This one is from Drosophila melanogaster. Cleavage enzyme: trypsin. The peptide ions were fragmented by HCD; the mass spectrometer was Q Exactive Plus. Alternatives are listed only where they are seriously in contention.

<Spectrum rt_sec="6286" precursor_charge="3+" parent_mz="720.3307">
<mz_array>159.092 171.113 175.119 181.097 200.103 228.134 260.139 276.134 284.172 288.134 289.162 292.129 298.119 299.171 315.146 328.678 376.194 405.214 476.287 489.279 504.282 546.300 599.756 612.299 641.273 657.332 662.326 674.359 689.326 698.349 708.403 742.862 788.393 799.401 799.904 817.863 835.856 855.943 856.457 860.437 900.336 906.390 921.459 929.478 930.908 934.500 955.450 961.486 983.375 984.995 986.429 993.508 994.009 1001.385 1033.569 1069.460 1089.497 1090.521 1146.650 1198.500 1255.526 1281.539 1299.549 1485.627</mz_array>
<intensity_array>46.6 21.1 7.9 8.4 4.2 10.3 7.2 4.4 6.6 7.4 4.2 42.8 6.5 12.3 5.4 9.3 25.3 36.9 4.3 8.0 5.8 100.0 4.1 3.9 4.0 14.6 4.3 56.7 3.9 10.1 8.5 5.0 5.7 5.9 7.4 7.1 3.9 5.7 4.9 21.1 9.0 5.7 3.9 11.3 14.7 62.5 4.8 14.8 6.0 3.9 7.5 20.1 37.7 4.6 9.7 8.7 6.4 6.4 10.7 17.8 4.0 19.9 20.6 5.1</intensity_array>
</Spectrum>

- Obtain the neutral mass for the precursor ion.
  2157.970 Da, from (m/z − 1.00728) × 3.

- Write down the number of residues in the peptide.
  18 residues.

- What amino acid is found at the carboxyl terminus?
  R (arginine).

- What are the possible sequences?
  VAQPEHEDYETWQGISNR - confident

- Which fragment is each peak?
  159.092  Imm-W
171.113  b(2)
175.119  y(1)
200.103  int. AQ
260.139  int. TW-CO
288.134  int. TW
289.162  y(2)
299.171  b(3)
315.146  int. WQ
328.678  y(6)-H2O^2
376.194  y(3)
489.279  y(4)
546.300  y(5)
599.756  b(10)^2
641.273  b(11)-H2O^2
657.332  y(6)-NH3
662.326  b(6)
674.359  y(6)
817.863  y(13)^2
835.856  b(14)^2
860.437  y(7)
906.390  b(8)
930.908  y(15)^2
961.486  y(8)
986.429  y(16)-NH3^2
1069.460  b(9)
1090.521  y(9)
1198.500  b(10)
1281.539  b(11)-H2O
1299.549  b(11)
1485.627  b(12)

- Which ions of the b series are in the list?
  b2, b3, b6, b8, b9, b10, b11, b12 and b14.